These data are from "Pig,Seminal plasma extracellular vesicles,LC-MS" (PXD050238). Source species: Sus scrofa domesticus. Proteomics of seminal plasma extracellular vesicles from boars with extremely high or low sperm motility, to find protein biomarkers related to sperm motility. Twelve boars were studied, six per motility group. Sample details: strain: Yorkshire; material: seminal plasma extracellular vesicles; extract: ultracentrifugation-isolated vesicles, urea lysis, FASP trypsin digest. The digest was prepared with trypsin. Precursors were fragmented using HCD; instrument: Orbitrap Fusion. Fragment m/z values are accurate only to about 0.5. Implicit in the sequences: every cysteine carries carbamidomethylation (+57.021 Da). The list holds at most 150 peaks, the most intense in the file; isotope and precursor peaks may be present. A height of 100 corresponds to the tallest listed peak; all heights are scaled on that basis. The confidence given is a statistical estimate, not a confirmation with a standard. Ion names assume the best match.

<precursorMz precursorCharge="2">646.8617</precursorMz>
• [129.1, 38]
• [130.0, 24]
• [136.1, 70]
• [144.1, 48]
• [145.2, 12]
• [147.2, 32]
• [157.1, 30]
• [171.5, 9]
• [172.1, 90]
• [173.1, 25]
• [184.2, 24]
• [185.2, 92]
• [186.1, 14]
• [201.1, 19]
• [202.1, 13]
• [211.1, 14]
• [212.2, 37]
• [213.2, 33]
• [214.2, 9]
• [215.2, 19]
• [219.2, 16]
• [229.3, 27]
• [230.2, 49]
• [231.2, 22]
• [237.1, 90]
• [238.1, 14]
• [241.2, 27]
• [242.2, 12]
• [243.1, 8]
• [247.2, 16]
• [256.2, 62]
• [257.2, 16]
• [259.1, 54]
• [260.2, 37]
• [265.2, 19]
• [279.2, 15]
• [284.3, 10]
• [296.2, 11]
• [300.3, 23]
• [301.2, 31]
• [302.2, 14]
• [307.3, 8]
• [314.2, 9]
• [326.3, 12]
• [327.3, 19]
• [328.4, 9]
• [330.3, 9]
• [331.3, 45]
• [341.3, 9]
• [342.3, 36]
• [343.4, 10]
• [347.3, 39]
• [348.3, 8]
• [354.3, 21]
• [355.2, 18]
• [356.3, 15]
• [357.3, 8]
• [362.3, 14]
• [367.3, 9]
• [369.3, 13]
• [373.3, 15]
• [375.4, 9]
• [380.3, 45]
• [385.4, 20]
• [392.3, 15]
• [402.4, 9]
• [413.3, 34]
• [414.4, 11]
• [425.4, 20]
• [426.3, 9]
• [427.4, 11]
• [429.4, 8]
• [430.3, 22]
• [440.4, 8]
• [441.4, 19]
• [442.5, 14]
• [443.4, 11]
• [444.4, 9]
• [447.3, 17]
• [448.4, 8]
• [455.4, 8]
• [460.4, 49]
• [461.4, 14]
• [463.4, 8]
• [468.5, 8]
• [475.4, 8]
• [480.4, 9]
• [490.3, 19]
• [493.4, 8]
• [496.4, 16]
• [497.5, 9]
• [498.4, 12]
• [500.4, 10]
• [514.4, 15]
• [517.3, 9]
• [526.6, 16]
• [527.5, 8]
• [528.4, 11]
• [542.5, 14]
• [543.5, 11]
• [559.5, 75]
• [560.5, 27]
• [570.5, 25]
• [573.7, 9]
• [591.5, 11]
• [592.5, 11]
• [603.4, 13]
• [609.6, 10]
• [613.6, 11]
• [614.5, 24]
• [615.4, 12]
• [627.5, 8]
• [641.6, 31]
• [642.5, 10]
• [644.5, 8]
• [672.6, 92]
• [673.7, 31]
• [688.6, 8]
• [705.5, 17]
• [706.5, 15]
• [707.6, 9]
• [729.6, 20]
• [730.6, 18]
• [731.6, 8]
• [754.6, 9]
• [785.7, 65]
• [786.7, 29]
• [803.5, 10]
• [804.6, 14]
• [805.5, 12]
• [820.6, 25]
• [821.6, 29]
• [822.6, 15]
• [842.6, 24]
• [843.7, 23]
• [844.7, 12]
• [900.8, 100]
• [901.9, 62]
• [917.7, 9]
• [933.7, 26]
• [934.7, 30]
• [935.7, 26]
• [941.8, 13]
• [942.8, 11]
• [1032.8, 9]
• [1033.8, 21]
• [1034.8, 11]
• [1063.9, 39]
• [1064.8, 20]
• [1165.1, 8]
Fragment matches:
147.2: y1
331.3: y3
460.4: y4
559.5: y5
672.6: y6
785.7: y7
900.8: y8
1063.9: y9
129.1: b2
230.2: b3
1033.8: b10
212.2: b3-H2O
375.4: b4-H2O
490.3: b5-H2O
603.4: b6-H2O
480.4: a5
136.1: imm. Y
461.4: y4 isotope
560.5: y5 isotope
673.7: y6 isotope
786.7: y7 isotope
901.9: y8 isotope
1034.8: b10 isotope
1064.8: y9 isotope
Possible sequences:
1. GATYN(deam)IIVEALK (98%)
PTMs: deamidation on N5 | Theoretical neutral mass: 1291.7024 Da | Intensity explained: 29% | Cleavages seen: 10 of 11 | Order not fixed by the main ion series: G1-A2